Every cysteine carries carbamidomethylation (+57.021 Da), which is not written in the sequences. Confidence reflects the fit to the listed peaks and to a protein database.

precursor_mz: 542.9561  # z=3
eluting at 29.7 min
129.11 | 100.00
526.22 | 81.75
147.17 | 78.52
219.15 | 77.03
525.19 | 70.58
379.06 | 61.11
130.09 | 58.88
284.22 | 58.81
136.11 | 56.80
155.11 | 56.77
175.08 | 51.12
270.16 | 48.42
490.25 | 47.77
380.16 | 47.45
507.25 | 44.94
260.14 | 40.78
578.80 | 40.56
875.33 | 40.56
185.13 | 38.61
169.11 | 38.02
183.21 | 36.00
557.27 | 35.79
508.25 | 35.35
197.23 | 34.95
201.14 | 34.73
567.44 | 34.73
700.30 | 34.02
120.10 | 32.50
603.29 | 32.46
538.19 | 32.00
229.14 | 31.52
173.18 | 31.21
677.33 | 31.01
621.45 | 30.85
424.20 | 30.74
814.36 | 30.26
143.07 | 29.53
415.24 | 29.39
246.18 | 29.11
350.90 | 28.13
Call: LDKPVM(ox)LGGPLAEDR
Est. probability: 99%
Other candidates: none in contention
Matched intensity: 21%
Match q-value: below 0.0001
Observed mass: 1625.846 Da
What each peak is:
175.08	y1
201.14	a2
229.14	b2
350.90	b6 2+ or y6 2+
379.06	y7 2+
490.25	y4
538.19	y10 2+
603.29	y5
700.30	y6 or b6
814.36	y8

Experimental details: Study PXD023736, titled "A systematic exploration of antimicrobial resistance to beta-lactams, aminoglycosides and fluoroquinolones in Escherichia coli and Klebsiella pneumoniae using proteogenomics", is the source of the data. The sample was sourced from Escherichia coli. Sample details: material: cell pellet; medium: Mueller-Hinton II broth; time: overnight culture. Protein cleavage by trypsin. Measured on Orbitrap Fusion Lumos (HCD). Fragment tolerance: 0.5 m/z.